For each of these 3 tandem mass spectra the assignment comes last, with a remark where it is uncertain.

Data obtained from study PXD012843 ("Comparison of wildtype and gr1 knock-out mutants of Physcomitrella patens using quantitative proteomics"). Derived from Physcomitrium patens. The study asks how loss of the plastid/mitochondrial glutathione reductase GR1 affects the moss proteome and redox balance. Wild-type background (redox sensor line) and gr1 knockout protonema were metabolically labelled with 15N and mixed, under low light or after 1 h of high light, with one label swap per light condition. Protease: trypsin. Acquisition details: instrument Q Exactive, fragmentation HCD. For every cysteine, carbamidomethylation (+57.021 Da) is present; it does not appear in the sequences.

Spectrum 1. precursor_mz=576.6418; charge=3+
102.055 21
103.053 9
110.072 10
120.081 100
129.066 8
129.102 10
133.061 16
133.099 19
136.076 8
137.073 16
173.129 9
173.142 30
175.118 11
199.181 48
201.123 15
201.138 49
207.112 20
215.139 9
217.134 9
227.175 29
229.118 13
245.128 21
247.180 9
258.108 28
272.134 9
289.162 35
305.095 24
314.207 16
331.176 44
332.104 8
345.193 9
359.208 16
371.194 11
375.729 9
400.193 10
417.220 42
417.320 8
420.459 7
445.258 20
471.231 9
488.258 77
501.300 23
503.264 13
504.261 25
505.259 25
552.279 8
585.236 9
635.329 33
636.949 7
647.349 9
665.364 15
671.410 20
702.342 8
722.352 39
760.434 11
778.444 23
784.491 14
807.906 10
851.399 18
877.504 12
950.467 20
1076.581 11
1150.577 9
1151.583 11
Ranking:
* ILVDHSIVESFAQGGR (0.99)
Bonds covered: 12 of 15
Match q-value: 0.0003
Peak labels:
ion	m/z
Imm-F	120.08
y5	488.26
a2	199.18
y4	417.22
y7	722.35
y3	289.16
y6	635.33
b2	227.18
b7	778.44
Imm-E	102.06
y9	950.47
y8	851.40
int(SI)	201.12
b6	665.36
int(VE)	229.12
b8	877.50
y1	175.12
b7-H2O	760.43
y11 13C	1151.58
y15(2+)	807.91
Imm-H	110.07
y4-NH3	400.19
y5-NH3	471.23
y11	1150.58
int(SI-CO)	173.13
b6-H2O	647.35
y3-NH3	272.13

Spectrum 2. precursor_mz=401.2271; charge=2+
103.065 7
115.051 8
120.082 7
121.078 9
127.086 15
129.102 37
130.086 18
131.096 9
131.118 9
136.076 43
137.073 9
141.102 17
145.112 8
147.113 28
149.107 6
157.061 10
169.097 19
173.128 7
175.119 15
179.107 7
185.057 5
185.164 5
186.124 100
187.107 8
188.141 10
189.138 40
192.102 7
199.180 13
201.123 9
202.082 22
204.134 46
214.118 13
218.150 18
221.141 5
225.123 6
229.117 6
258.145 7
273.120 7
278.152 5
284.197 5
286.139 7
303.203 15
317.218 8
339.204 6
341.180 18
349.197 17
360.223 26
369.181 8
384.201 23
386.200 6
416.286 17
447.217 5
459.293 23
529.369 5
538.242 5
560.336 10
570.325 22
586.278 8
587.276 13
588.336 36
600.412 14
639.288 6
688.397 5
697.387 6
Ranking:
* NVEVGVGK (0.99)
Bonds covered: 6 of 7
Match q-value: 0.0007
Peak labels:
ion	m/z
a2	186.12
y2	204.13
y1-H2O	129.10
y6	588.34
y1	147.11
y4	360.22
y5	459.29
y6-H2O	570.33
y1-NH3	130.09
y3	303.20
b2	214.12
y2-NH3	187.11
int(EVG)	286.14
Likely interfering peptide: SNAIVVAK (2+), giving b2 202.08, y2 218.15, b3 273.12, y3 317.22, b4 386.20, y4 416.29, y5 529.37, y6 600.41

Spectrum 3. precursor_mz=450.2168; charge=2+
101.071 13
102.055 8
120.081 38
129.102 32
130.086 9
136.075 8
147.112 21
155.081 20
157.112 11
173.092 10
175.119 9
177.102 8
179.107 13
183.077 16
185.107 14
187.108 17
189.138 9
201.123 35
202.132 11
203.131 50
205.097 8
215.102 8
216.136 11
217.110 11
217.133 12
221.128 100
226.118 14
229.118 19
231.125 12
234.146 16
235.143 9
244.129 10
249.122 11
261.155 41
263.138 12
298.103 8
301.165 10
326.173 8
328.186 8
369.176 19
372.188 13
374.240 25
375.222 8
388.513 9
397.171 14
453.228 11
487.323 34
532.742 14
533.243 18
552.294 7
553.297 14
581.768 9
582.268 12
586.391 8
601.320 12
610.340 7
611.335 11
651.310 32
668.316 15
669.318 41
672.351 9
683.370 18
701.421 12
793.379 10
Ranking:
* TFFDQNK (0.80)
* something unlisted (0.20)
Peak labels:
ion	m/z
a2	221.13
y2	261.16
Imm-F	120.08
y1-H2O	129.10
y5	651.31
y1	147.11
y3-NH3	372.19
Imm-Q	101.07
b2	249.12
y2-NH3	244.13
y1-NH3	130.09